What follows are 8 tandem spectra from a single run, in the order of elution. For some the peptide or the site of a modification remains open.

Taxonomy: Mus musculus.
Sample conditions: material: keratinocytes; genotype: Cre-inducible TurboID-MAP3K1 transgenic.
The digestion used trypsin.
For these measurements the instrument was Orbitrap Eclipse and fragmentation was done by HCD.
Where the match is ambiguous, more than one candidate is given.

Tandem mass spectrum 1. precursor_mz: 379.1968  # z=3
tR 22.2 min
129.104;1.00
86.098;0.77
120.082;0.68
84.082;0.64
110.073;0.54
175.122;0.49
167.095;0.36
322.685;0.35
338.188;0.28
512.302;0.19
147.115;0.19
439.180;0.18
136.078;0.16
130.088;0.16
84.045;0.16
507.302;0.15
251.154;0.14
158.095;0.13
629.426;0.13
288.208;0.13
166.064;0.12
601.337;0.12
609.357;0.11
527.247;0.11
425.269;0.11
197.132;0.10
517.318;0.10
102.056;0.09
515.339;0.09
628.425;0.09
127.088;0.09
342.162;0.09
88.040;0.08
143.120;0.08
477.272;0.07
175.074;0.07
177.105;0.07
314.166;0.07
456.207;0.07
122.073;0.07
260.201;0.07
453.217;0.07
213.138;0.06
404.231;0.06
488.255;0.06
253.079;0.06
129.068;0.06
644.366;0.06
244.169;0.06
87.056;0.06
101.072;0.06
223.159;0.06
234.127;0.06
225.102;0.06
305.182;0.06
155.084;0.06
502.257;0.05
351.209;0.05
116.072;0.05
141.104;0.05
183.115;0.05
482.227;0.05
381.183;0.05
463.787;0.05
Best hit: (cam)-HFNAPSHIR (confidence 0.40) or H(cam)FNAPSHIR (confidence 0.30) or something else (confidence 0.30)
Positional isomers that this scan does not fully resolve.
Precursor neutral mass: 1134.569 Da
Fragment assignments (top candidate): immonium L/I = 86.098, immonium N = 87.056, immonium H = 110.073, immonium F = 120.082, y1-NH3 = 158.095, a1 = 167.095, y1 = 175.122, y3++ = 213.138, int(HI-CO) = 223.159, int(SH) = 225.102, int(HI) = 251.154, y2 = 288.208, y5++ = 305.182, a2 = 314.166, int(SHI) = 338.188, b2 = 342.162, y3 = 425.269, b3-NH3 = 439.180, b3 = 456.207, y4 = 512.302, b4 = 527.247, y5 = 609.357

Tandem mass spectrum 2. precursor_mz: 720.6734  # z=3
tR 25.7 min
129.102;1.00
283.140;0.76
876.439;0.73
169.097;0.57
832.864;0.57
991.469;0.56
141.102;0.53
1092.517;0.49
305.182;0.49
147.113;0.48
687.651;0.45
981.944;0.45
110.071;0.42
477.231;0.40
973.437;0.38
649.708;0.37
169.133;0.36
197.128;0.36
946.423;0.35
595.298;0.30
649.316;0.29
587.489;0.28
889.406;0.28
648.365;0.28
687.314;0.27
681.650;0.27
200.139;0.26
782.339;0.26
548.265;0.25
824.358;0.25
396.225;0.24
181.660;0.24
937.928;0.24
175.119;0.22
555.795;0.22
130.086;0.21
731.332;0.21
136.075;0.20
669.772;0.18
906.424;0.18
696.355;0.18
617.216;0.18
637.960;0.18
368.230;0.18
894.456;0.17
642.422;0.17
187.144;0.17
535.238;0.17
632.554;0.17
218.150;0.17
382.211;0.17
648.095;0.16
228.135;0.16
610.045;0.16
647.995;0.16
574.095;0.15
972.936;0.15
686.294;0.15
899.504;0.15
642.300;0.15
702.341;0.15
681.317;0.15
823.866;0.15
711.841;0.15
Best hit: VPANLTSSC(cam)HTN(deam)GVATAGDSAK as its M+1 isotope (confidence 0.90)
Calculated monoisotopic mass: 2157.9961 Da; Bonds covered: 15 of 21; From protein: Inactive tyrosine-protein kinase PRAG1 (Prag1, Q571I4); Precursor neutral mass: 2158.998 Da (M+1 peak)
Fragment assignments: immonium H = 110.071, y1-H2O = 129.102, y1-NH3 = 130.086, int(PA-CO) = 141.102, y1 = 147.113, int(PA) = 169.097, a2 = 169.133, b2 = 197.128, y2-H2O = 200.139, y2 = 218.150, int(NL) = 228.135, int(PAN) = 283.140, y3 = 305.182, b4 = 382.211, int(PANL) = 396.225, y5 = 477.231, y6 = 548.265, y7 = 649.316, y21+++ = 687.314, y21+++ iso1 = 687.651, y8-H2O = 702.341, y16++ = 782.339, y17++ = 832.864, y10 = 876.439, y18++ = 889.406, y19++ = 946.423, y20-H2O++ = 972.936, y20-NH3++ = 973.437, y20++ = 981.944, y11 = 991.469, y12 = 1092.517

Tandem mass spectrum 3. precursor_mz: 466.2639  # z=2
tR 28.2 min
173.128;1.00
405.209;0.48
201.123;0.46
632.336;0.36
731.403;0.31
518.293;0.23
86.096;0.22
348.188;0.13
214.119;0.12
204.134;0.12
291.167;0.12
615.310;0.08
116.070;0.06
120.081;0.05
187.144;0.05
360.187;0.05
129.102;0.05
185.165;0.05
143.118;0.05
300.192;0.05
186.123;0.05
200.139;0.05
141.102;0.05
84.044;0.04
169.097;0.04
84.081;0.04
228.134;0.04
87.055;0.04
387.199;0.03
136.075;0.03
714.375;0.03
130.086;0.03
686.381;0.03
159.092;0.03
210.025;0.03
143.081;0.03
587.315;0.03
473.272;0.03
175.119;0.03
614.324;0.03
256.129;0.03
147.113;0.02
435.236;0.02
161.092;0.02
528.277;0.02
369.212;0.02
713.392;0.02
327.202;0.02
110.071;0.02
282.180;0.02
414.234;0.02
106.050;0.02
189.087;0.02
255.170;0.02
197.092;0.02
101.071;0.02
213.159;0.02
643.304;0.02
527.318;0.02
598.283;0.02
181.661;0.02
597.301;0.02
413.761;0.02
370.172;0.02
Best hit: (cam)-VAVSISGNK (confidence 0.65) or something else (confidence 0.35)
Precursor neutral mass: 930.513 Da
Fragment assignments: immonium K-NH3 = 84.081, immonium L/I = 86.096, immonium N = 87.055, a1 = 129.102, y1-NH3 = 130.086, y1 = 147.113, a2 = 200.139, b2 = 228.134, int(VSI-H2O) = 282.180, int(VSI) = 300.192, b3 = 327.202, y4-H2O = 387.199, y4 = 405.209, b4 = 414.234, y5 = 518.293, b5 = 527.318, y6-H2O = 587.315, y7-H2O = 686.381

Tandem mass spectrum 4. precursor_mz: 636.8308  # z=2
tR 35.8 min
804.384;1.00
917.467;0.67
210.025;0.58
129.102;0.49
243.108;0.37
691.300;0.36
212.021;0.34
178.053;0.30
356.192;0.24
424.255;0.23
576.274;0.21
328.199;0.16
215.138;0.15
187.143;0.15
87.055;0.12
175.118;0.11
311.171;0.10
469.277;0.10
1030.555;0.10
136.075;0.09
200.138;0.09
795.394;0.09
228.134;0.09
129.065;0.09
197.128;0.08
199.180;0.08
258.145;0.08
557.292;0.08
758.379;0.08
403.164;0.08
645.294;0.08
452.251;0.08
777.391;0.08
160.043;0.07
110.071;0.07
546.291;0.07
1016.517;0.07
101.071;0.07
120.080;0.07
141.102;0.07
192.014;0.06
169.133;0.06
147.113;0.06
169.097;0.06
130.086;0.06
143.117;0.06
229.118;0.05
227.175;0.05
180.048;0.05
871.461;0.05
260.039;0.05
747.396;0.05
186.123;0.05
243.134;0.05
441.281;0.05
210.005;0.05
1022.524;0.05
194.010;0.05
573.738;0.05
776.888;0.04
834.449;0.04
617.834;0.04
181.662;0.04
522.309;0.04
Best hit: GANLLIDS(fo)TGQR (confidence 0.55) or GANLLIDST(fo)GQR (confidence 0.30) or something else (confidence 0.15)
Positional isomers that this scan does not fully resolve.
From protein: Mitogen-activated protein kinase kinase kinase 1 (Map3k1, P53349); Precursor neutral mass: 1271.647 Da
Fragment assignments (top candidate): immonium N = 87.055, a2 = 101.071, b2 = 129.065, y1 = 175.118, int(LL-CO) = 199.180, int(NL-CO) = 200.138, int(LL) = 227.175, int(NL) = 228.134, int(ID) = 229.118, b3 = 243.108, a4 = 328.199, b4 = 356.192, a5 = 441.281, b5-NH3 = 452.251, b5 = 469.277, y5 = 576.274, y6 = 691.300, b8-NH3 = 795.394, y7 = 804.384, y8 = 917.467, y9 = 1030.555

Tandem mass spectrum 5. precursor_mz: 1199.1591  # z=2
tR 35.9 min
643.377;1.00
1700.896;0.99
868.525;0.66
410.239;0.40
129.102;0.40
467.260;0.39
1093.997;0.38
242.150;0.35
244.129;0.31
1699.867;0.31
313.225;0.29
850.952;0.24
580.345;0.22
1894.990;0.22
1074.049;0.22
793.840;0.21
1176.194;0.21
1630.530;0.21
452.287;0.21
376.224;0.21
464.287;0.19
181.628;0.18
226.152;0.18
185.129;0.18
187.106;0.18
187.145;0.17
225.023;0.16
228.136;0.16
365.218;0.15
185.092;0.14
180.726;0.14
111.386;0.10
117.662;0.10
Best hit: LAGVSVGLPSSTTTEQPKPAVQTK as its M+1 isotope (confidence 0.90)
Calculated monoisotopic mass: 2395.2959 Da; Bonds covered: 6 of 23; From protein: Mitogen-activated protein kinase kinase kinase 1 (Map3k1, P53349); Precursor neutral mass: 2396.304 Da (M+1 peak)
Fragment assignments: y1-H2O = 129.102, b2 = 185.129, int(AGV) = 228.136, b3 = 242.150, int(GVS) = 244.129, y3 = 376.224, b5-H2O = 410.239, y6 = 643.377, y8 = 868.525, y16 = 1699.867

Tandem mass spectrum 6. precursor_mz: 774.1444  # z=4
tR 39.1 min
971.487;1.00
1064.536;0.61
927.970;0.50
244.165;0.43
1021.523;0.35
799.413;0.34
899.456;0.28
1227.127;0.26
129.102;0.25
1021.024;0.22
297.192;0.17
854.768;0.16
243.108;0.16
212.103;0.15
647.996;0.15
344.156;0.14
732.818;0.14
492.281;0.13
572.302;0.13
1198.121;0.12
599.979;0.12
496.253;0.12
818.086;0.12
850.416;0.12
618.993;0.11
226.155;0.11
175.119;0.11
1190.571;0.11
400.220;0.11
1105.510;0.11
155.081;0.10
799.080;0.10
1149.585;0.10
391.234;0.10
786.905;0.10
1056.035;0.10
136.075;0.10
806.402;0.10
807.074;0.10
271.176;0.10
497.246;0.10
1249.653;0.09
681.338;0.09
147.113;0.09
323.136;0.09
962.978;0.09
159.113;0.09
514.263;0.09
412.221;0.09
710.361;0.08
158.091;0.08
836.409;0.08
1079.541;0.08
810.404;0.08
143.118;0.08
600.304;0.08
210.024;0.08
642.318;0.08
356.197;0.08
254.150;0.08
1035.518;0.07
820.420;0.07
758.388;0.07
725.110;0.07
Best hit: GGQTGLQGPGLSVSGPQGH(cam)LESESGKVTFPK (confidence 0.25) or GGQTGLQGPGLSVSGPQGHLE(cam)SESGKVTFPK (confidence 0.20) or GGQTGLQGPGLSVSGPQGHLESE(cam)SGKVTFPK (confidence 0.20) or GGQTGLQGPGLSVSGPQGHLESESGK(cam)VTFPK (confidence 0.10) or something else (confidence 0.25)
Positional isomers that this scan does not fully resolve.
Precursor neutral mass: 3092.548 Da
Fragment assignments (top candidate): y1-H2O = 129.102, y1 = 147.113, int(GP) = 155.081, int(GPG) = 212.103, y2-H2O = 226.155, b3 = 243.108, y2 = 244.165, b4 = 344.156, y3 = 391.234, int(QTGL) = 400.220, y4 = 492.281, b6-H2O = 496.253, b6 = 514.263, y16+++ = 599.979, b7 = 642.318, y18+++ = 647.996, b8-H2O = 681.338, y13++ = 758.388, y14++ = 786.905, y23+++ = 799.080, y24+++ = 818.086, y16++ = 899.456, y17++ = 927.970, y18-NH3++ = 962.978, y18++ = 971.487, y19++ = 1021.024, y19++ iso1 = 1021.523, b12-H2O = 1035.518, y20-NH3++ = 1056.035, y20++ = 1064.536, y22++ = 1149.585, y23++ = 1198.121

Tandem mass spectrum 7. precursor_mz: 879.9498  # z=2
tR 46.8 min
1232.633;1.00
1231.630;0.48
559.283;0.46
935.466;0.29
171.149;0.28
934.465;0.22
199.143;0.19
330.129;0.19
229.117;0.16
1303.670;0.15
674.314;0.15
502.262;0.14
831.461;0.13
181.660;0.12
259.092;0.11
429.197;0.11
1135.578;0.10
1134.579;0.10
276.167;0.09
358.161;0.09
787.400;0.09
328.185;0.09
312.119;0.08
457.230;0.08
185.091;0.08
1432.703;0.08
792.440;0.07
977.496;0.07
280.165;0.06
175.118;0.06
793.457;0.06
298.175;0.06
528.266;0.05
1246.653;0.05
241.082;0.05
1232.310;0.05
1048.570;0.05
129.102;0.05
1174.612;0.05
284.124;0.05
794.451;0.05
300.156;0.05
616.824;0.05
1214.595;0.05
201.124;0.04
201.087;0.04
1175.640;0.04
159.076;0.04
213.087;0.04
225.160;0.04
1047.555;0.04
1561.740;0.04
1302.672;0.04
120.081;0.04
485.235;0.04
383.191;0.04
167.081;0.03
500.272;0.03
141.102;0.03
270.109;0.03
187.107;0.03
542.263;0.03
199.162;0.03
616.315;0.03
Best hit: VVEEAPSIFLDPE(cam)TR (confidence 0.40) or VVEEAPSIFLD(cam)PETR (confidence 0.30) or something else (confidence 0.30)
Positional isomers that this scan does not fully resolve.
Precursor neutral mass: 1757.885 Da
Fragment assignments (top candidate): immonium F = 120.081, a2 = 171.149, y1 = 175.118, b2 = 199.143, y2 = 276.167, int(PSI-H2O) = 280.165, int(PSI) = 298.175, int(EEA-H2O) = 312.119, b3 = 328.185, int(EEA) = 330.129, int(VEE) = 358.161, int(VEEA) = 429.197, b4 = 457.230, a5 = 500.272, b5 = 528.266, y4-NH3 = 542.263, y4 = 559.283, y10++ = 616.315, y5 = 674.314, y6 = 787.400, y7 = 934.465, y8 = 1047.555, y9 = 1134.579, y9 iso1 = 1135.578, y10-NH3 = 1214.595, y10 = 1231.630, y11 = 1302.672

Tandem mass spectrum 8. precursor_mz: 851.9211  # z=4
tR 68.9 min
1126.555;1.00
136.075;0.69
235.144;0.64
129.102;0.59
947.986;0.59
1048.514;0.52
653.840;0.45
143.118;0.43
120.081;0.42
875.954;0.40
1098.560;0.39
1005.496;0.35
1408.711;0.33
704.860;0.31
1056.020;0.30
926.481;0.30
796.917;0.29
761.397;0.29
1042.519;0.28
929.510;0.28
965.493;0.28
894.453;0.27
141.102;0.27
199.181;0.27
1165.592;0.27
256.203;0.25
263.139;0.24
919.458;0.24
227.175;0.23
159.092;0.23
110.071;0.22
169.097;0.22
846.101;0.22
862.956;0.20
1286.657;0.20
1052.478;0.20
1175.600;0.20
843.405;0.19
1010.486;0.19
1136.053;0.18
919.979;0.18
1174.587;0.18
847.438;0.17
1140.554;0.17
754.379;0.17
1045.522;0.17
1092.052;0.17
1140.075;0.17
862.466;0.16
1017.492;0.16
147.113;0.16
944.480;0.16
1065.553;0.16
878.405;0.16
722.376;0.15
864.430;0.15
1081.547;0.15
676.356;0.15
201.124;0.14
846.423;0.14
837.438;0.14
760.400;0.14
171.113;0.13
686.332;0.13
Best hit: YVLTGRYDSAPATDGSGTALGWTVAWK(me)NNYR (confidence 0.75) or YVLTGRYDSAPATDGSGTALGWTVAWKNNYR(me) (confidence 0.05) or something else (confidence 0.20)
Positional isomers that this scan does not fully resolve.
From protein: Streptavidin (P22629); Precursor neutral mass: 3403.655 Da
Fragment assignments (top candidate): immonium Y = 136.075, int(AP-CO) = 141.102, int(LG-CO) = 143.118, immonium W = 159.092, int(AP) = 169.097, int(LG) = 171.113, int(TV) = 201.124, a2 = 235.144, b2 = 263.139, y10++ = 676.356, y11++ = 704.860, y12++ = 761.397, y13++ = 796.917, y14++ = 847.438, y15++ = 875.954, y6 = 894.453, y16++ = 919.458, y17++ = 947.986, y7 = 965.493, y18++ = 1005.496, y28+++ = 1010.486, y19++ = 1056.020, a10 = 1098.560, b10 = 1126.555, y21++ = 1140.075, y9 = 1165.592, y22++ = 1175.600, y11 = 1408.711